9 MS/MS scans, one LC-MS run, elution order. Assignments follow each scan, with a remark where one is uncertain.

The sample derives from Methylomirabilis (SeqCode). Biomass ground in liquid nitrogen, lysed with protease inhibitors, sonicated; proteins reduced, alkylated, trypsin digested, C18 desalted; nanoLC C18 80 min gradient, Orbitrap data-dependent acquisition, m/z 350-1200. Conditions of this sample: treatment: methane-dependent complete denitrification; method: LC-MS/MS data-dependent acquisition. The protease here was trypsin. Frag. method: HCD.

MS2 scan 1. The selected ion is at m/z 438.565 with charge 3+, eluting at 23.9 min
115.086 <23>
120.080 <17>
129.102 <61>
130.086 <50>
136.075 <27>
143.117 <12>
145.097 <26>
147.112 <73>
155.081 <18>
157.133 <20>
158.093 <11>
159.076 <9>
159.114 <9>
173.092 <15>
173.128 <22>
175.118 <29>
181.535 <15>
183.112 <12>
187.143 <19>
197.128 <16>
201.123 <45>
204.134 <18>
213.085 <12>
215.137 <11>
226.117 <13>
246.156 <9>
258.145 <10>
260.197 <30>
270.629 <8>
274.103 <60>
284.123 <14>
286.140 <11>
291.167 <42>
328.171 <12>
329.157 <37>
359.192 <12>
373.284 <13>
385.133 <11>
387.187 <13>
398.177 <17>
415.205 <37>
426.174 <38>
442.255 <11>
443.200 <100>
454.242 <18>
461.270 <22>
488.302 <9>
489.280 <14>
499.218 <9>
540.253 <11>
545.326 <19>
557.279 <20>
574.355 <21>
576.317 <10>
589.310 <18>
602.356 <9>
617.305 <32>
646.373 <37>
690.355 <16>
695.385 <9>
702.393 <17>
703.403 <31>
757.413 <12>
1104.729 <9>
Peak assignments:
147.112	y(1)
260.197	y(2)
373.284	y(3)
187.143	y(3)++
488.302	y(4)
545.326	y(5)
646.373	y(6)
329.157	b(3)
443.200	b(4)
540.253	b(5)
270.629	b(5)++
129.102	y(1)-H2O
130.086	y(1)-NH3
757.413	y(7)-NH3
426.174	b(4)-NH3
415.205	a(4)
274.103	int TGD
286.140	int GDI
328.171	int GRN
387.187	int TGDI
Best candidate: N(+0.98)GRNPQTGDIIK - likely / NGRN(+0.98)PQTGDIIK - long shot
Positional isomers that this scan does not fully resolve.

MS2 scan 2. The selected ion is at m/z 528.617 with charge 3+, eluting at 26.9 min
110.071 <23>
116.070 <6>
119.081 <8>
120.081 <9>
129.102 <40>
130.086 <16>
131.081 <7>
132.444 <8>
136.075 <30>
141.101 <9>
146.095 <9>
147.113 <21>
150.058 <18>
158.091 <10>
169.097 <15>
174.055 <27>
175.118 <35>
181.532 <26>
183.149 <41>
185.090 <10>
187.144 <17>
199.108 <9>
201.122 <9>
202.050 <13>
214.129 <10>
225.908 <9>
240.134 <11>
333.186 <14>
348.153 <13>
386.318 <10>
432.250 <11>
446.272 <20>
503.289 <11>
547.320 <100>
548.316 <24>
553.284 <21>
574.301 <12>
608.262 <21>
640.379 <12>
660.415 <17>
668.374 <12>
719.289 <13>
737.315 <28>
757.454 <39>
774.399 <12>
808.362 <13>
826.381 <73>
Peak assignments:
175.118	y(1)
333.186	y(3)
446.272	y(4)
547.320	y(5)
660.415	y(6)
757.454	y(7)
214.129	b(2)
553.284	b(5)
826.381	b(8)
158.091	y(1)-NH3
808.362	b(8)-H2O
Best candidate: GRNPQTGDPITISAR via the M+1 peak - near certain
Calculated mass: 1581.8223 Da
Share of listed intensity explained: 38%
Residues the ladder does not order: G1-R2, N3-Q5, T6-D8, S13-A14

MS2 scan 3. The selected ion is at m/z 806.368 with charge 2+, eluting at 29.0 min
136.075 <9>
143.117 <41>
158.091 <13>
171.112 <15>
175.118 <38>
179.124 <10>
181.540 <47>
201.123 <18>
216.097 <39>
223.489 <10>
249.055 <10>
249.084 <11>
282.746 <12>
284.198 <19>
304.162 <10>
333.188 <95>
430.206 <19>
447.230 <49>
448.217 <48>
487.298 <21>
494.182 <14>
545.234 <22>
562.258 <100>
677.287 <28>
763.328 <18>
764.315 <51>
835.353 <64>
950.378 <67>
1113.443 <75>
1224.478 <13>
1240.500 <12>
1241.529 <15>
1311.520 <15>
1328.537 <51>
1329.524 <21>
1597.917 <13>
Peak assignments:
175.118	y(1)
333.188	y(3)
447.230	y(4)
562.258	y(5)
677.287	y(6)
764.315	y(7)
835.353	y(8)
950.378	y(9)
1113.443	y(10)
1328.537	y(12)
171.112	b(2)
284.198	b(3)
158.091	y(1)-NH3
430.206	y(4)-NH3
545.234	y(5)-NH3
1224.478	y(11)-NH3
143.117	a(2)
201.123	int IS
216.097	int SQ
136.075	Imm-Y
Best candidate: GLISQYDASN(+0.98)N(+0.98)NSAR - likely / GLISQYDASN(+0.98)NN(+0.98)SAR - long shot
Positional isomers that this scan does not fully resolve.

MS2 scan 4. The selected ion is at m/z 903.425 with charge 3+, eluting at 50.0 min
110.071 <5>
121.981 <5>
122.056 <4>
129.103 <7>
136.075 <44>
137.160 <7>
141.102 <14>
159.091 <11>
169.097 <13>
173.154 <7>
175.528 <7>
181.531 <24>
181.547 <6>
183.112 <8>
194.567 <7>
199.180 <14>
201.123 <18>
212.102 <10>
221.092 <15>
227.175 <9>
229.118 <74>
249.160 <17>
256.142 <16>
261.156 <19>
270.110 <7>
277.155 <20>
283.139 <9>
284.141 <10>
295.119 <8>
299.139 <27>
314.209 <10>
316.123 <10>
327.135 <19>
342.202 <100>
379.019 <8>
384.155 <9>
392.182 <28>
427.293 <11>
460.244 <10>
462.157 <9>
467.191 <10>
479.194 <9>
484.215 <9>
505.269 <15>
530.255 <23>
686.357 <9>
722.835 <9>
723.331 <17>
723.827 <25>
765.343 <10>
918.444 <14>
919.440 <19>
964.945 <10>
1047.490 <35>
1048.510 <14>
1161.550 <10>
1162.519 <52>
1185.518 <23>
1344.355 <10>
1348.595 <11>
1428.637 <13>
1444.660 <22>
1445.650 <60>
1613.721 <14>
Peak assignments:
261.156	y(2)
530.255	y(5)
686.357	y(6)
918.444	y(8)
1047.490	y(9)
1444.660	y(12)
722.835	y(12)++
229.118	b(2)
342.202	b(3)
129.103	y(1)-H2O
201.123	a(2)
314.209	a(3)
270.110	int PGD
283.139	int NPA
316.123	int GSGN
384.155	int YYG
136.075	Imm-Y
159.091	Imm-W
Best candidate: LDLIYYGSGNPAPWNETMRPGDNK - very likely
Calculated mass: 2707.2701 Da
Share of listed intensity explained: 39%
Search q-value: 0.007
Residues the ladder does not order: L1-D2, I4-A12, P13-N15, T17-M18, P20-D22, N23-K24

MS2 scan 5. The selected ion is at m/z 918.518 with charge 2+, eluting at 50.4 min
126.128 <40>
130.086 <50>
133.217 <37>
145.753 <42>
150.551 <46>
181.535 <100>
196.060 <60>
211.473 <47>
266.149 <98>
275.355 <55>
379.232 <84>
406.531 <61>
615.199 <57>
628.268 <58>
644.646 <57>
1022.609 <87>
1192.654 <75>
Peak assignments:
1192.654	y(12)
266.149	b(3)
379.232	b(4)
1022.609	b(11)
130.086	y(1)-NH3
Best candidate: PPALPPAPPLAPGELEAAK - toss-up

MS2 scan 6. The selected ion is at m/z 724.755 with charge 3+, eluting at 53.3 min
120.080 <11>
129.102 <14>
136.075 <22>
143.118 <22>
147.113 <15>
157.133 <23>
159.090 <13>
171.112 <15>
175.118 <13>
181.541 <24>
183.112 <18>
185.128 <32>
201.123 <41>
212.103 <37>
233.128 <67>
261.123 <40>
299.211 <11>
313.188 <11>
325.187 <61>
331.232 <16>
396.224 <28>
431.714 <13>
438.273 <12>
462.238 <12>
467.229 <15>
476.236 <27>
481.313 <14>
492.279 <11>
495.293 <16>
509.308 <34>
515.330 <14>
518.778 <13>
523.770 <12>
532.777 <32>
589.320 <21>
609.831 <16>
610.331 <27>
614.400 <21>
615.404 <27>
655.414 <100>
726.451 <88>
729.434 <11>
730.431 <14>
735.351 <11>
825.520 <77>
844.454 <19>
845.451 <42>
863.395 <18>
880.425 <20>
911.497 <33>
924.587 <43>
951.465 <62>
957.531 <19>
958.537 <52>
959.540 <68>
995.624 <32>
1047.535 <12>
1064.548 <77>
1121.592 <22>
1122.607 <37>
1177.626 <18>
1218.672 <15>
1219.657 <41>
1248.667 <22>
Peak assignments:
147.113	y(1)
331.232	y(3)
655.414	y(6)
726.451	y(7)
825.520	y(8)
924.587	y(9)
995.624	y(10)
185.128	b(2)
313.188	b(3)
880.425	b(9)
951.465	b(10)
476.236	b(10)++
1064.548	b(11)
532.777	b(11)++
1177.626	b(12)
589.320	b(12)++
1248.667	b(13)
129.102	y(1)-H2O
201.123	y(2)-NH3
863.395	b(9)-NH3
431.714	b(9)-H2O++
467.229	b(10)-H2O++
523.770	b(11)-H2O++
157.133	a(2)
143.118	int AV-CO
171.112	int AV
212.103	int PN
325.187	int PNL
396.224	int APNL
438.273	int PNLL
509.308	int PNLLA
Best candidate: LAQQSAGHSALLAVVAPNLLAK - near certain
Calculated mass: 2171.2426 Da
Share of listed intensity explained: 57%
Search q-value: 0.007
Residues the ladder does not order: L1-A2, Q4-S9, P17-L19, L20-A21

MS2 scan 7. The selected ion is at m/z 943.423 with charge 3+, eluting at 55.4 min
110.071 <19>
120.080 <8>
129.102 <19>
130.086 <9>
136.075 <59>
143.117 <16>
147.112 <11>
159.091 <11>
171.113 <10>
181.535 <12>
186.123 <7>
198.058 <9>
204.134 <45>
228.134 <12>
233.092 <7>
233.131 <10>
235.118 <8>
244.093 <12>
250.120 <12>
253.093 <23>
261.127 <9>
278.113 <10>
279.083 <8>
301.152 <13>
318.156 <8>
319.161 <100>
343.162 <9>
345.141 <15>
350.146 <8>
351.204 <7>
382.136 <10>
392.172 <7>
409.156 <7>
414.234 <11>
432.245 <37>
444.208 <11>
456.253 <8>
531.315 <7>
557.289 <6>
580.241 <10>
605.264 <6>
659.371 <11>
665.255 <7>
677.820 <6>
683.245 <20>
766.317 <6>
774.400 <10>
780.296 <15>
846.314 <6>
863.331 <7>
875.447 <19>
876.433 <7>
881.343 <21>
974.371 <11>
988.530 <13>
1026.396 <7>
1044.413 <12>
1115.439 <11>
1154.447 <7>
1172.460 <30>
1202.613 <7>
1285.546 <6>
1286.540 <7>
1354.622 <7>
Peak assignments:
147.112	y(1)
204.134	y(2)
319.161	y(3)
432.245	y(4)
531.315	y(5)
659.371	y(6)
774.400	y(7)
875.447	y(8)
988.530	y(9)
580.241	b(5)
766.317	b(6)
881.343	b(7)
1044.413	b(8)
1115.439	b(9)
1172.460	b(10)
1285.546	b(11)
129.102	y(1)-H2O
130.086	y(1)-NH3
186.123	y(2)-H2O
301.152	y(3)-H2O
414.234	y(4)-H2O
1202.613	y(11)-CH4SO
318.156	b(3)-H2O
863.331	b(7)-H2O
1026.396	b(8)-H2O
1154.447	b(10)-H2O
171.113	a(2)
228.134	int IN
233.131	int M(+15.99)L-CO
235.118	int PH
244.093	int DQ
250.120	int NY-CO
253.093	int HD
261.127	int M(+15.99)L
278.113	int NY
279.083	int MM(+15.99)
343.162	int DQV
345.141	int TDQ
350.146	int PHD
382.136	int HDE
409.156	int NYM
444.208	int TDQV
780.296	int PHDEWD
110.071	Imm-H
136.075	Imm-Y
159.091	Imm-W
1286.540	b(11) 13C
Best candidate: TPHDEWDYAGINYMM(+15.99)LTDQVIN(+0.98)GK - toss-up / TPHDEWDYAGINYM(+15.99)MLTDQVIN(+0.98)GK - toss-up
Positional isomers that this scan does not fully resolve.

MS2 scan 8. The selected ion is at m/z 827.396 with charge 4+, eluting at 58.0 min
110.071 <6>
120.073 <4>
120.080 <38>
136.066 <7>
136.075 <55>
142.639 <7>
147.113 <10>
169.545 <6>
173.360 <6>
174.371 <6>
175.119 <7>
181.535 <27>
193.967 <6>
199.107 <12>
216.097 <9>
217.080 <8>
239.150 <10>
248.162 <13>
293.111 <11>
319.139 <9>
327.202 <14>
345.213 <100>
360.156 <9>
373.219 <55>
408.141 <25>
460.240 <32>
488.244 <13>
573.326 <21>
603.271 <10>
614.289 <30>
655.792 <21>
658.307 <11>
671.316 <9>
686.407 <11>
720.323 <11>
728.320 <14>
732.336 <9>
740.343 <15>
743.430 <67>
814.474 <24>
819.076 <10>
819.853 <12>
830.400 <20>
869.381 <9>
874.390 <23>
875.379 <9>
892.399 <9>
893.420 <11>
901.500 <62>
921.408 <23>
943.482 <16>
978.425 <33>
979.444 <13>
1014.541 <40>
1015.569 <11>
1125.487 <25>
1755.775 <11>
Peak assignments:
147.113	y(1)
248.162	y(2)
345.213	y(3)
460.240	y(4)
573.326	y(5)
686.407	y(6)
743.430	y(7)
814.474	y(8)
614.289	b(5)
671.316	b(6)
327.202	y(3)-H2O
239.150	b(2)-NH3
120.080	b(2)-NH3++
603.271	b(11)-H2O++
199.107	int PT
319.139	int GFN
408.141	int YED
136.075	Imm-Y
Best candidate: VRENN(+0.98)GAYGFNAETEVYEDM(+15.99)LAAGIIDPTK via the M+2 peak - toss-up / VRENNGAYGFNAETEVYEDM(+15.99)LAAGIIDPTK via the M+3 peak - long shot / VREN(+0.98)NGAYGFNAETEVYEDM(+15.99)LAAGIIDPTK via the M+2 peak - long shot
The extra dalton could be deamidation or an isotope peak.

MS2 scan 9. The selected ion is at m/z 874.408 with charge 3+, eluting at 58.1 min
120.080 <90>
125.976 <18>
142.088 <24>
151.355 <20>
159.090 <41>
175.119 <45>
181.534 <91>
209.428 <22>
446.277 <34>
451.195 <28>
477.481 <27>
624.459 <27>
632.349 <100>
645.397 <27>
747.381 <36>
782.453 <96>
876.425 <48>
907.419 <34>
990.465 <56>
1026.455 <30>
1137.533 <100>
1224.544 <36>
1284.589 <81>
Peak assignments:
175.119	y(1)
446.277	y(4)
632.349	y(5)
747.381	y(6)
990.465	y(8)
1137.533	y(9)
1284.589	y(10)
1224.544	b(11)
451.195	b(4)-H2O
120.080	Imm-F
159.090	Imm-W
Best candidate: ETHTPMNLQN(+0.98)GLFFDQDWASLR - likely / ETHTPMN(+0.98)LQNGLFFDQDWASLR - long shot